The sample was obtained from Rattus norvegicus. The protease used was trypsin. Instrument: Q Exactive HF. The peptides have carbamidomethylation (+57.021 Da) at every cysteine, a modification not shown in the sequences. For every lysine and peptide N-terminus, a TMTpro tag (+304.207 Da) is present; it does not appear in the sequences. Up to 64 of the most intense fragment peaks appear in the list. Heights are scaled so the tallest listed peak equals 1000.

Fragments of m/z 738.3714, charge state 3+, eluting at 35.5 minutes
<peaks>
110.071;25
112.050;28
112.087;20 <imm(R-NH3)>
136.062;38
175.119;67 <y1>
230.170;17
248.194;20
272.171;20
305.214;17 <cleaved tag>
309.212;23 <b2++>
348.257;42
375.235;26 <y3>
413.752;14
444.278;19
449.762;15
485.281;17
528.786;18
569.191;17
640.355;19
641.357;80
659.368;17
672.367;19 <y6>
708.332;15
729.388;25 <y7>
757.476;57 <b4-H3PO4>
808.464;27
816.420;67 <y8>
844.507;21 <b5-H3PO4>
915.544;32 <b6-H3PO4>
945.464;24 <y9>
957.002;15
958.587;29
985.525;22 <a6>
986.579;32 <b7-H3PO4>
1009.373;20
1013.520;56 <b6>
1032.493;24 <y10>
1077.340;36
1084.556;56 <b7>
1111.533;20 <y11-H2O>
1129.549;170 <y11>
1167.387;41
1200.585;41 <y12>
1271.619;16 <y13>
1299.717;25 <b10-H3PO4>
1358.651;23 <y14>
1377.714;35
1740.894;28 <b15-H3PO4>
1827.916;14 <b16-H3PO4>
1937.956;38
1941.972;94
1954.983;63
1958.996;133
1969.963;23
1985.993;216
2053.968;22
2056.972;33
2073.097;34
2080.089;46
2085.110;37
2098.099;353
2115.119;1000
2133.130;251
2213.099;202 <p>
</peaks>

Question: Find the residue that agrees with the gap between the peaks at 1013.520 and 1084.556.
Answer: A gap of 71.036 fits alanine (A), residue mass 71.037.

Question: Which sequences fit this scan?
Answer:
- RRAS[Phospho]SAAPSESGPAESLR [high]

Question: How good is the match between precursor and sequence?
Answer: Theory gives m/z 738.3713; the error is then +0.1 ppm.

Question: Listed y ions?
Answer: y1, y3, y6, y7, y8, y9, y10, y11, y12, y13 and y14.

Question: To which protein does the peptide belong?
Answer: Pantothenate kinase 2 (Pank2, F1LT70), residues 52 to 69.

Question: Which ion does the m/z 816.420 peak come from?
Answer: The peak at m/z 816.420 belongs to y8, i.e. the last 8 residues (SGPAESLR), charge 1+.